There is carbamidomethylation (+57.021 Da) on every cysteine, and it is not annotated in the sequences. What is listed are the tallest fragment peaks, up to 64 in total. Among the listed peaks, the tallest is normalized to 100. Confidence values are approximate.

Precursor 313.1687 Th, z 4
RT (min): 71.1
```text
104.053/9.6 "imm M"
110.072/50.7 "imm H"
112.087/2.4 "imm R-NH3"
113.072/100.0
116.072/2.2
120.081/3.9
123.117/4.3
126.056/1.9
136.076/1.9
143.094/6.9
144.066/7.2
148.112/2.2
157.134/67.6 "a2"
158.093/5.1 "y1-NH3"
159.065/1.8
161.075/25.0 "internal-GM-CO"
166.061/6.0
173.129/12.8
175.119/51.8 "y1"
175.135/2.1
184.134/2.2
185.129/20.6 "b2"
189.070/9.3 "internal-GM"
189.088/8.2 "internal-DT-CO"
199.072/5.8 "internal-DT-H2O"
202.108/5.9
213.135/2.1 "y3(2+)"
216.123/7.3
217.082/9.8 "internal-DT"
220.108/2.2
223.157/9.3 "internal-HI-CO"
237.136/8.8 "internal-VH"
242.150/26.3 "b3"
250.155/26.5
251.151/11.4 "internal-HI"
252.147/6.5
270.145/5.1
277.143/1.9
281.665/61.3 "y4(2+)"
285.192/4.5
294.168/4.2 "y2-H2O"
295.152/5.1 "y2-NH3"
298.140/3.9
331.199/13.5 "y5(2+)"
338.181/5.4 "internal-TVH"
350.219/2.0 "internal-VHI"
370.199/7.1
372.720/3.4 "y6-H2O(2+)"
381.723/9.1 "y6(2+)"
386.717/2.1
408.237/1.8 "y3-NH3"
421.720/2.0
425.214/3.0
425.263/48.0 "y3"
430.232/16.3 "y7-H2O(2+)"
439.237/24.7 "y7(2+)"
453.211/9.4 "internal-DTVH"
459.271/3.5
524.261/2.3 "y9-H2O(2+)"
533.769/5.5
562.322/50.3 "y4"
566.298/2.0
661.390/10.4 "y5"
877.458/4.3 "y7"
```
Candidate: ALGMDTVHIHR [0.99]
PTMs: none | Calculated mass: 1248.6397 Da | Precursor mass error: +4.8 ppm | Intensity explained: 71% | Bonds covered: 8 of 10 | Protein match: 5-oxoprolinase (OPLAH, O14841) | Protein positions: 502-512 | Taxon: Homo sapiens

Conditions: Species sampled: Homo sapiens. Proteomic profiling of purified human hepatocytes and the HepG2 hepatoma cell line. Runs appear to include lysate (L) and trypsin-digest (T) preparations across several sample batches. The sample: method: Q Exactive, LC-MS/MS. The digestion used trypsin. Acquired with HCD fragmentation.